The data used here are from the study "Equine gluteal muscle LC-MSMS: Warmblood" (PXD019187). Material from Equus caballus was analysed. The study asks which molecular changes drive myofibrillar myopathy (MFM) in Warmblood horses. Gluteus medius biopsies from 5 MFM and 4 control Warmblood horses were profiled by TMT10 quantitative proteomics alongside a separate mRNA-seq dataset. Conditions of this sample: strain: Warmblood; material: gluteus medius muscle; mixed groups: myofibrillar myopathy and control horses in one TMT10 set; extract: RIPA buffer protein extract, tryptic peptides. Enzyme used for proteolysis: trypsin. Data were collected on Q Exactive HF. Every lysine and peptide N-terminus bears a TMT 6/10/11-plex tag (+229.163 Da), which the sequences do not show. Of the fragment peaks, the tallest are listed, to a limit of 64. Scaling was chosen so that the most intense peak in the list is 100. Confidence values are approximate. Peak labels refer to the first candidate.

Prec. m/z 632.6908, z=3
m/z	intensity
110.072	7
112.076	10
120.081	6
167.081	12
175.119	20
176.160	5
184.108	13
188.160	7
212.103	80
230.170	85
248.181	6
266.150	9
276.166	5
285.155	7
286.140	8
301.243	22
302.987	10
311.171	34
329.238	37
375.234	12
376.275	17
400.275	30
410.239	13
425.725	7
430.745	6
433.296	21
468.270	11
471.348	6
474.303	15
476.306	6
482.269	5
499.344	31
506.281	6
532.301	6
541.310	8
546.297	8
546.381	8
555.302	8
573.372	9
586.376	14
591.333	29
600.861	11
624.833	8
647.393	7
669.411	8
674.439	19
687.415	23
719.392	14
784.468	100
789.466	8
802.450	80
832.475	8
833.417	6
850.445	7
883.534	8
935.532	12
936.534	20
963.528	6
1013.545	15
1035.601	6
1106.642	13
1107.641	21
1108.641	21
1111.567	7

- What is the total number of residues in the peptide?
  The peptide has 16 residues.

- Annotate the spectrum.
  784.468 y7
230.170 tag ion
802.450 b6
329.238 b1
311.171 internal-PNV
499.344 b3
400.275 b2
301.243 a1
175.119 y1
474.303 y4
1013.545 b8
586.376 b4
410.239 internal-VPNV
375.234 y3
573.372 y5
669.411 b5-H2O
883.534 y8
471.348 a3
276.166 y2

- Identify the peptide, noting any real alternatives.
  * VAVSTDPNVPNVVVTR (confident, 99%)
Apparently also in the isolation window: VFDQIGK [z=2] - y1 376.275, y2 433.296, b2 476.306, y3 546.381, b3 591.333, y4 674.439, b4 719.392, y5 789.466, b5 832.475, y6 936.534